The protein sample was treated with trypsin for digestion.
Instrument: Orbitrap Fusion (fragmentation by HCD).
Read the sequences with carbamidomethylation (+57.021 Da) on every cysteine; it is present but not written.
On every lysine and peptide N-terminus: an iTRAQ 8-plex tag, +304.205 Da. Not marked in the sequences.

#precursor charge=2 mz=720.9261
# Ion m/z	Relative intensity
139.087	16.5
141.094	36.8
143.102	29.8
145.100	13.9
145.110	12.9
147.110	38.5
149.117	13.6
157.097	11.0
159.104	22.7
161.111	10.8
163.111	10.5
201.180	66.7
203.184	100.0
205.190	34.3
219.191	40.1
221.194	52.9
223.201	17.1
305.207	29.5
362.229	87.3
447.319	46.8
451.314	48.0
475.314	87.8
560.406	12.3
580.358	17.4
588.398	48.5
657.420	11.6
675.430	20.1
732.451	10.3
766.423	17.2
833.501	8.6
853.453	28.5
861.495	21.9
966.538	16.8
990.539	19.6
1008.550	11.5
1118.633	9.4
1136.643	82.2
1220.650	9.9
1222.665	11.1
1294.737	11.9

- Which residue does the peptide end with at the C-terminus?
  K, that is, lysine.

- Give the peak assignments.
  b1: 362.229
a2: 447.319
y1: 451.314
b2: 475.314
a3: 560.406
y2: 580.358
b3: 588.398
b4-H2O: 657.420
b4: 675.430
b5: 732.451
y4: 766.423
a6: 833.501
y5: 853.453
b6: 861.495
y6: 966.538
b7: 990.539

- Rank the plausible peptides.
  1. GLLSGEEK (high)

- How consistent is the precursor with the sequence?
  Calc. m/z 720.9295, error -4.8 ppm.

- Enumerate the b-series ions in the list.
  b1, b2, b3, b4, b5, b6 and b7.

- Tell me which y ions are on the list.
  y1, y2, y4, y5 and y6.